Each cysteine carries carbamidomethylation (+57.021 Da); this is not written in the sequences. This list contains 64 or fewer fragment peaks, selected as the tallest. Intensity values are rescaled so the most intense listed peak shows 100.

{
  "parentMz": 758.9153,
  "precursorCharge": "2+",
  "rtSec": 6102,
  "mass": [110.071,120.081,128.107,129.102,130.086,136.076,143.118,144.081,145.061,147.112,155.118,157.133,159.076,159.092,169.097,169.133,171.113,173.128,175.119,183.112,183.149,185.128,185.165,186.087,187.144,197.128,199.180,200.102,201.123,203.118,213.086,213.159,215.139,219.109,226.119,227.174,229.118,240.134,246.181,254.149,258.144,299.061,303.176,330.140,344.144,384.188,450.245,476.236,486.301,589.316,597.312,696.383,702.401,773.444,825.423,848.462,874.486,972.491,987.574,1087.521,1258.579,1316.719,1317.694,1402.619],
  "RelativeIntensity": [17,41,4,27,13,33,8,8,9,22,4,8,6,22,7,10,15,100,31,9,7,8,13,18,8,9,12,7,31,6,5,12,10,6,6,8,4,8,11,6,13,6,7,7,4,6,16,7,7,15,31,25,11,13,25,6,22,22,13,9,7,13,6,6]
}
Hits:
  TVGSGQITALLDDVK - 0.50
  TVGSGQITAILDDVK - 0.50
The I/L forms fit the peaks equally well.
What each peak is (best match): y1-H2O+ at 129.102, y1-NH3+ at 130.086, y1+ at 147.112, a2+ at 173.128, b2-H2O+ at 183.112, b2+ at 201.123, b3-H2O+ at 240.134, y2+ at 246.181, b3+ at 258.144, internal-GSGQ at 330.140, internal-LDD at 344.144, b5-H2O+ at 384.188, y4+ at 476.236, y5+ at 589.316, y6+ at 702.401, y7+ at 773.444, y8+ at 874.486, y9+ at 987.574, y13+ at 1316.719

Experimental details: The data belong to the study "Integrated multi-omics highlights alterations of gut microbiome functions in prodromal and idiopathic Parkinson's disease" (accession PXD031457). Sample details: organism: human gut metagenome; material: feces. Digested with trypsin. Source instrument: Q Exactive HF.